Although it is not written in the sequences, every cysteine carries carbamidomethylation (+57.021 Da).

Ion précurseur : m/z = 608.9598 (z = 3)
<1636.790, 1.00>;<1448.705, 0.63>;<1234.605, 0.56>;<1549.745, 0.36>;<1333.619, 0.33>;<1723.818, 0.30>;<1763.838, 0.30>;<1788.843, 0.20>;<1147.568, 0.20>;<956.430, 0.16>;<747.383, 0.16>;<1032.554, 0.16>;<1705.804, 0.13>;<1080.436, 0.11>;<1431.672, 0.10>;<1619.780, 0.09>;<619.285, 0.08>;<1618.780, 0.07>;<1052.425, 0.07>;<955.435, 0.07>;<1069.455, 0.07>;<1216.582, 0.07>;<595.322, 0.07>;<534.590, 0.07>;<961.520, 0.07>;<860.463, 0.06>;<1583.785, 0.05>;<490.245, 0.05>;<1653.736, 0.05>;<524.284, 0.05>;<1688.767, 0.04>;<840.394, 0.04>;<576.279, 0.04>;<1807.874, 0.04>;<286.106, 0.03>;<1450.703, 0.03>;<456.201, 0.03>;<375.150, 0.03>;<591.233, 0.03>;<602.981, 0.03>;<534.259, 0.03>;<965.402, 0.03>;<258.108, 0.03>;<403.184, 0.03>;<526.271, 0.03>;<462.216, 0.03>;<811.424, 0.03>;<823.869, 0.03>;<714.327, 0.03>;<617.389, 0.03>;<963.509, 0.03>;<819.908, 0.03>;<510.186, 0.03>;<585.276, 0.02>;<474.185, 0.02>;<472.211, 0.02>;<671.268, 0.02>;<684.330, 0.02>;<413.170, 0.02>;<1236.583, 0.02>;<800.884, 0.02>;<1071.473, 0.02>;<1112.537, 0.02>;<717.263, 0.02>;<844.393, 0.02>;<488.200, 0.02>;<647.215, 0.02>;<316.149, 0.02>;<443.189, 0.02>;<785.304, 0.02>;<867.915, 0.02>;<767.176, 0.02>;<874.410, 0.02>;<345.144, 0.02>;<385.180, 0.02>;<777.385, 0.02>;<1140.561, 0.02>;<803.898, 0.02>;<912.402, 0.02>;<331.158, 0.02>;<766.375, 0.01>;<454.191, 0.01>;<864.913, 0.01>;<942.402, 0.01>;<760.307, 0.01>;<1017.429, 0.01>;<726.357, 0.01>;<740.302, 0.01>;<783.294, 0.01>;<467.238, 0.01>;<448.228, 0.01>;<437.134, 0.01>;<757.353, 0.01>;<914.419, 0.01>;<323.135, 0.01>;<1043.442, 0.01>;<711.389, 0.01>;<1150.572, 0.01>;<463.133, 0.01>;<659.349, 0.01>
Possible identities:
1. TSSTDVSDATIKEWER (99%)
Formula: C76H121N21O31; Precursor error: +2.1 ppm; Backbone bonds with an ion: 12 of 15
Fragment annotation:
y3	490.245
y4	619.285
y5	747.383
y6	860.463
y7	961.520
y8	1032.554
y9	1147.568
y10	1234.605
y12	1448.705
y13	1549.745
y14	1636.790
y15	1723.818
b10	965.402
y10-H2O	1216.582
y12-NH3	1431.672
y13-H2O++	766.375
y14-H2O	1618.780
y14-NH3	1619.780
y15-H2O	1705.804
b3-H2O	258.108
b5-H2O	474.185
internal-TDV	316.149
internal-SDAT	375.150
internal-STDV	403.184
Likely also present: FNDNMASYVR/2 at m/z 608.77, with y4 524.284, y5 595.322, y6 726.357, y8 955.435

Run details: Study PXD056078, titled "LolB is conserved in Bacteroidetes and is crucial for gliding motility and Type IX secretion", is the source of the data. The sample originates from Flavobacterium johnsoniae. Cleavage enzyme: trypsin. Which instrument? timsTOF Pro.